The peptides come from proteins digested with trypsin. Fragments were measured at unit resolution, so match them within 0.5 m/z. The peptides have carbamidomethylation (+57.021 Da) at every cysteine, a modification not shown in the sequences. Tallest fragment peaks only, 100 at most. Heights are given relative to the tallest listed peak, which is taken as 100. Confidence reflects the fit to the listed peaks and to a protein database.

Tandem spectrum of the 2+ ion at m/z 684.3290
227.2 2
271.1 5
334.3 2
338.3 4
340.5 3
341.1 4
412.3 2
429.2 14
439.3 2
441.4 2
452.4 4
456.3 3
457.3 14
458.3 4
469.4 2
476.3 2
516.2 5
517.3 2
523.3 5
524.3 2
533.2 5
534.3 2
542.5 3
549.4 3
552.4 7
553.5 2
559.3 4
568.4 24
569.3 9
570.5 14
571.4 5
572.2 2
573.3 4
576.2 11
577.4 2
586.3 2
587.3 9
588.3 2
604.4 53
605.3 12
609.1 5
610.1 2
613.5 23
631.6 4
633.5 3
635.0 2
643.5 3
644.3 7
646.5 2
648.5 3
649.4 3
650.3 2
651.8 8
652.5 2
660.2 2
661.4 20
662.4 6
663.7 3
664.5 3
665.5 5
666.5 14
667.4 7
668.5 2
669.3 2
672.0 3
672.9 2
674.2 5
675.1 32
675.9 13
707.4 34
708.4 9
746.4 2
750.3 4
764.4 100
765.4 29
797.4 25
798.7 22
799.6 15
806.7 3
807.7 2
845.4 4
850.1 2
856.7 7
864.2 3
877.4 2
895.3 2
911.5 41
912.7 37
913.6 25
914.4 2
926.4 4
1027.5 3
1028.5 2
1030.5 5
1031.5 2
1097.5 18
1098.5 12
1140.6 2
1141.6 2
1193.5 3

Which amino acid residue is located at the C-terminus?
R, that is, arginine.

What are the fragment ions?
ion	m/z
y2 +YR	338.3
y4 +GQ	523.3
y6 +PS	707.4
y7 +G	764.4
y8 +F	911.5
y8²⁺	456.3
y9 +W	1097.5
y10²⁺ +Q	613.5
b3 +AAQ	271.1
b4 +W	457.3
b5 +F	604.4
b6 +G	661.4
b8 +PS	845.4
b10 +GQ	1030.5
b11 +Y	1193.5
y7-H2O	746.4
b4-H2O	439.3
b5-H2O	586.3
b5-NH3	587.3
b6-NH3	644.3
a4	429.2
parent-H2O²⁺	675.1
b4+i	458.3
y4+i	524.3
b5-NH3+i	588.3
b5+i	605.3
b6+i	662.4
y6+i	708.4
y7+i	765.4
b10+i	1031.5
y9+i	1098.5

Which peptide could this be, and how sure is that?
AAQWFGPSGQYR, very strong

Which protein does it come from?
Transferrin-like domain-containing protein (A0A8W8IMA9), residues 320 to 331; number of other genes with the same peptide: 1.

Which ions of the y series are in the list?
y2, y4, y6, y7, y8, y9 and y10.

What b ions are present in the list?
b3, b4, b5, b6, b8, b10 and b11.

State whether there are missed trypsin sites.
Zero missed sites.